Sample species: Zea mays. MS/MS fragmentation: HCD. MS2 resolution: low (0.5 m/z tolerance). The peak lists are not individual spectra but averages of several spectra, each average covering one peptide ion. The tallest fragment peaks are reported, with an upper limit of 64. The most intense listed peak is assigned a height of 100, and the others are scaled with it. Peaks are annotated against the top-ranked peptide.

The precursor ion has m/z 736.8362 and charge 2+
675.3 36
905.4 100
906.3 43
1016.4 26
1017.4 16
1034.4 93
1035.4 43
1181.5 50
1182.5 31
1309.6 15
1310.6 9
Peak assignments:
| m/z | ion |
|---|---|
| 675.3 | y5 |
| 905.4 | y7 +TE |
| 1034.4 | y8 +E |
| 1181.5 | y9 +F |
| 1309.6 | y11 +GA |
| 1016.4 | y8-H2O |
| 906.3 | y7 M+1 |
| 1035.4 | y8 M+1 |
| 1182.5 | y9 M+1 |
| 1310.6 | y11 M+1 |
Likeliest peptide: YGAFETENEKER
Chance of being right: 90%
Calculated mass: 1471.6579 Da
Share of listed intensity explained: 97%
From protein: Eukaryotic translation initiation factor 3 subunit A (TIF3A1, Q9XHR2)
Protein's organism: Zea mays
Order not fixed by the main ion series: G2-A3, T6-E7, N8-R12